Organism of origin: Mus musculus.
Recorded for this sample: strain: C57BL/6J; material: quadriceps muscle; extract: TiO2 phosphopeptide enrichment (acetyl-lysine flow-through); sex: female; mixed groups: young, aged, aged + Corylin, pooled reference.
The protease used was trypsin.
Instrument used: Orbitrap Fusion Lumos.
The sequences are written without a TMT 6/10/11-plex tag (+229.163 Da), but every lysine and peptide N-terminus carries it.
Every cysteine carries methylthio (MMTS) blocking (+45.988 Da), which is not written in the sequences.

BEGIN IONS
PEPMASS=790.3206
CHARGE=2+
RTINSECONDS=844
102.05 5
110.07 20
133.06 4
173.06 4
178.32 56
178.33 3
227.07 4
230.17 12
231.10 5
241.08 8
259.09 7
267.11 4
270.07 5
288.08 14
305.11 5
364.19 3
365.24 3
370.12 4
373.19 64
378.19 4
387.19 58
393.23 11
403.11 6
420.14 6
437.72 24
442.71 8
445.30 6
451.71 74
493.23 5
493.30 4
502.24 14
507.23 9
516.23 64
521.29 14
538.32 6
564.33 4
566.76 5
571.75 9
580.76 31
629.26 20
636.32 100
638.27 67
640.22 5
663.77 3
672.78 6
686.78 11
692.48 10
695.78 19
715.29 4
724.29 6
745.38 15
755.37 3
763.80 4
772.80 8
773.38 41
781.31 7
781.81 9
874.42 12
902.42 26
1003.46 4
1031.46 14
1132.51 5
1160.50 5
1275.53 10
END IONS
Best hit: YQDHEEEDNGD
ID confidence: 75%
Could also be: another sequence or form - 25%
Observed mass: 1578.627 Da
Labelled peaks: y3 (305.11); y4 (420.14); b1 (393.23); b2 (521.29); b3 (636.32); b4 (773.38); b5 (902.42); b5(2+) (451.71); b6 (1031.46); b6(2+) (516.23); b7 (1160.50); b7(2+) (580.76); b8 (1275.53); b8(2+) (638.27); y2-H2O (173.06); y3-NH3 (288.08); y4-NH3 (403.11); b4-H2O (755.37); b5-H2O(2+) (442.71); b6-H2O(2+) (507.23); b7-H2O(2+) (571.75); b8-H2O(2+) (629.26); b9-NH3(2+) (686.78); b10-NH3(2+) (715.29); a1 (365.24); a2 (493.30); a4 (745.38); a5 (874.42); a6 (1003.46); a7 (1132.51); precursor-H2O(2+) (781.31); precursor-NH3(2+) (781.81); int(EE-CO) (231.10); int(EE-H2O) (241.08); int(EE) (259.09); int(HE) (267.11); immonium E (102.05); immonium H (110.07); intact tag (230.17)